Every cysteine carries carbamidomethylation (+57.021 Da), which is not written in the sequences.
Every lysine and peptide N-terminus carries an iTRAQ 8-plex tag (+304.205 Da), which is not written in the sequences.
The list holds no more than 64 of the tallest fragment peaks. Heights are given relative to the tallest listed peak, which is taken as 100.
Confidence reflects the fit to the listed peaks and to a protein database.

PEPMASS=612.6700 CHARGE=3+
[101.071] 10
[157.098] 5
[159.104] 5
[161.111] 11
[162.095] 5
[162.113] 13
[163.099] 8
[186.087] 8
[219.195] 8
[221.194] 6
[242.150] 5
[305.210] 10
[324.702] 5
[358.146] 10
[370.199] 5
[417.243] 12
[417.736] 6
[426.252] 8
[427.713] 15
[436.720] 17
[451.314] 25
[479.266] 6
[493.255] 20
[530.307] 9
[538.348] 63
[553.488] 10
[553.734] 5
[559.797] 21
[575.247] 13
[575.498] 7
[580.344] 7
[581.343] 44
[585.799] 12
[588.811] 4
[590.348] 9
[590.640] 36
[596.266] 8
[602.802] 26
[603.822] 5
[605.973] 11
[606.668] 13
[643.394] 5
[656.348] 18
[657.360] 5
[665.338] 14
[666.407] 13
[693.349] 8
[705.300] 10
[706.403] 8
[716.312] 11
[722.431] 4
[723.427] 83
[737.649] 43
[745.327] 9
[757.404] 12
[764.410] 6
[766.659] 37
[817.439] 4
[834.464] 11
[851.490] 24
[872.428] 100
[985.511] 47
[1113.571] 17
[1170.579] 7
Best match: STYTDIQGQSK
Estimated confidence: 99%
Formula: C65[13C]14H130N20[15N]2O27 | Monoisotopic mass: 1834.9886 Da | Bonds covered: 8 of 10 | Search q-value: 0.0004 | Organism: Phaeodactylum tricornutum | Precursor neutral mass: 1834.988 Da | Order not shown by the fragments: S1-Y3
Assignments:
[101.071] 10 "immonium Q"
[157.098] 5 "none"
[159.104] 5 "none"
[161.111] 11 "none"
[162.095] 5 "none"
[162.113] 13 "none"
[163.099] 8 "none"
[186.087] 8 "int. QG"
[219.195] 8 "none"
[221.194] 6 "none"
[242.150] 5 "int. IQ"
[305.210] 10 "tag ion"
[324.702] 5 "y_3-H2O 2+"
[358.146] 10 "none"
[370.199] 5 "none"
[417.243] 12 "y_5-H2O 2+"
[417.736] 6 "y_5-NH3 2+"
[426.252] 8 "y_5 2+"
[427.713] 15 "none"
[436.720] 17 "none"
[451.314] 25 "y_1"
[479.266] 6 "none"
[493.255] 20 "none"
[530.307] 9 "none"
[538.348] 63 "y_2"
[553.488] 10 "none"
[553.734] 5 "none"
[559.797] 21 "none"
[575.247] 13 "none"
[575.498] 7 "none"
[580.344] 7 "none"
[581.343] 44 "none"
[585.799] 12 "none"
[588.811] 4 "none"
[590.348] 9 "none"
[590.640] 36 "none"
[596.266] 8 "none"
[602.802] 26 "none"
[603.822] 5 "none"
[605.973] 11 "none"
[606.668] 13 "precursor-H2O 3+"
[643.394] 5 "none"
[656.348] 18 "b_3"
[657.360] 5 "none"
[665.338] 14 "none"
[666.407] 13 "y_3"
[693.349] 8 "none"
[705.300] 10 "none"
[706.403] 8 "y_4-NH3"
[716.312] 11 "none"
[722.431] 4 "none"
[723.427] 83 "y_4"
[737.649] 43 "none"
[745.327] 9 "none"
[757.404] 12 "b_4"
[764.410] 6 "none"
[766.659] 37 "none"
[817.439] 4 "none"
[834.464] 11 "y_5-NH3"
[851.490] 24 "y_5"
[872.428] 100 "b_5"
[985.511] 47 "b_6"
[1113.571] 17 "b_7"
[1170.579] 7 "b_8"

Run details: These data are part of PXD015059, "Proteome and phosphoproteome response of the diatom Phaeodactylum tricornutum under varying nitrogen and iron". Source species: Phaeodactylum tricornutum. The sample: material: cells. Proteins were subjected to digestion with trypsin. The measurements were made on LTQ Orbitrap Velos.